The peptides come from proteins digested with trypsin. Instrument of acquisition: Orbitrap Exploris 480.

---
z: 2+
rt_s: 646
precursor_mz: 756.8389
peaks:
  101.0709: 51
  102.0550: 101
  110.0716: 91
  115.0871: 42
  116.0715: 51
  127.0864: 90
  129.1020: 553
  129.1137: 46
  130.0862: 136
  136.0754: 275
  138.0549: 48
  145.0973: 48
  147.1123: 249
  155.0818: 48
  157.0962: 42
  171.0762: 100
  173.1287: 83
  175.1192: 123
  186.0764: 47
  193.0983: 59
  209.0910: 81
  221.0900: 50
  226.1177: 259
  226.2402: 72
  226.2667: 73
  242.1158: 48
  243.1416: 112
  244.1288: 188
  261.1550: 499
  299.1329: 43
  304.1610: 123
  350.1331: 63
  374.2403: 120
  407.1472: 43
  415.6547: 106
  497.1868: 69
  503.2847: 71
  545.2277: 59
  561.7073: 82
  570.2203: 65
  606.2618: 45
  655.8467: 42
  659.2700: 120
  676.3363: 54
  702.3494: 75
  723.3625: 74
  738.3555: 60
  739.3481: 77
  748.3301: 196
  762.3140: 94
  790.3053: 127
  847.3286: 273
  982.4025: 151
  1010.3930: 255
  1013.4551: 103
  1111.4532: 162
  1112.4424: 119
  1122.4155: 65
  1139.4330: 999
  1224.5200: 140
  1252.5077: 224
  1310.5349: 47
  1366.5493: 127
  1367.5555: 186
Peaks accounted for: 102.0550 is Imm-E; 129.1020 is y1-H2O; 129.1137 is Imm-R; 130.0862 is y1-NH3; 136.0754 is Imm-Y; 147.1123 is y1; 193.0983 is int GY-CO; 221.0900 is int GY; 244.1288 is y2-NH3; 261.1550 is y2; 350.1331 is int GYE; 374.2403 is y3; 415.6547 is b7-NH3²⁺; 497.1868 is b8-NH3²⁺; 503.2847 is y4; 545.2277 is b4; 561.7073 is b9-NH3²⁺; 570.2203 is b9²⁺; 659.2700 is b5; 723.3625 is y6; 748.3301 is prec-NH3²⁺; 762.3140 is a6; 790.3053 is b6; 847.3286 is b7; 982.4025 is a8; 1010.3930 is b8; 1122.4155 is b9-NH3; 1139.4330 is b9; 1224.5200 is y10-H2O; 1252.5077 is b10; 1366.5493 is b11; 1367.5555 is b11+i
Match: NRC[Carbamidomethyl]NNMGYEINK (confidence 99%)
Mods: carbamidomethylation on C3
Formula: C60H97N21O21S2
Error: +1.5 ppm
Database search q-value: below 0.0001
Precursor neutral mass: 1511.663 Da
Stretches of unproven order: N1-N4